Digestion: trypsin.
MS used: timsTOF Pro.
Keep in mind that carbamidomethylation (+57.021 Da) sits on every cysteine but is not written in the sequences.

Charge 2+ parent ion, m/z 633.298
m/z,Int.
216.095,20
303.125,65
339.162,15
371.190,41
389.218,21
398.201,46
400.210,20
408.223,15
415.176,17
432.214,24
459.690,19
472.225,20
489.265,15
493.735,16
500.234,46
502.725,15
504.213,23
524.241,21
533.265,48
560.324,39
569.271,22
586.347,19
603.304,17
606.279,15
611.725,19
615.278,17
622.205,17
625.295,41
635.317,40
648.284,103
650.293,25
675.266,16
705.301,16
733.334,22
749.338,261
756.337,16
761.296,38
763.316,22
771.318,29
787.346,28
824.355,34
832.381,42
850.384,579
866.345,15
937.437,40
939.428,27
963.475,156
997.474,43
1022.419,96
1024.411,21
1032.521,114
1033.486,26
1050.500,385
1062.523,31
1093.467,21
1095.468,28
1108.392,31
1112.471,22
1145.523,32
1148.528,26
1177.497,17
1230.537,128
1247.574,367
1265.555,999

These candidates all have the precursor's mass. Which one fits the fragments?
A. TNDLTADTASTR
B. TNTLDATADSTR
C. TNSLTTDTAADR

Option C.

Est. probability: 0.99
Fragment assignments:
216.095	b2
303.125	b3
398.201	b4-H2O
432.214	y4
500.234	b5-NH3
533.265	y5
648.284	y6
733.334	b7
749.338	y7
832.381	y8-H2O
850.384	y8
963.475	y9
1033.486	y10-NH3
1050.500	y10